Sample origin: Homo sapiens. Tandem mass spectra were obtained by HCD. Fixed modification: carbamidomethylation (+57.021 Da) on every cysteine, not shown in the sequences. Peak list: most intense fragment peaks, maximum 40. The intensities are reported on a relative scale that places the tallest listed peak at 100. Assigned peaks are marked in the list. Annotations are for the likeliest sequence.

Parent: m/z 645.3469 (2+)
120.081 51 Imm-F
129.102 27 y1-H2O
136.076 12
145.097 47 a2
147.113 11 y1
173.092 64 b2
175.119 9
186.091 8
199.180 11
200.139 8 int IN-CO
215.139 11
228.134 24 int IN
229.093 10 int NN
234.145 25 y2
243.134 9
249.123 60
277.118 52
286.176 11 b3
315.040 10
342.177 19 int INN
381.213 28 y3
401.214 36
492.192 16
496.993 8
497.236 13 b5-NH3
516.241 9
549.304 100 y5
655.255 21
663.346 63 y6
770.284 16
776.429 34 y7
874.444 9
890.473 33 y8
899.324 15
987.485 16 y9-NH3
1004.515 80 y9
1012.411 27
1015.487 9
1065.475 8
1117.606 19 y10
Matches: {"TAINNLNPAFSK": "confident, 99%"}
Elemental formula: C57H92N16O18
Calculated mass: 1288.6776 Da
Intensity explained: 66%
Bonds covered: 9 of 11
From protein: Copine-2 (CPNE2, Q96FN4)
Protein positions: 66-77
Observed mass: 1288.679 Da
Order not fixed by the main ion series: T1-A2, P8-A9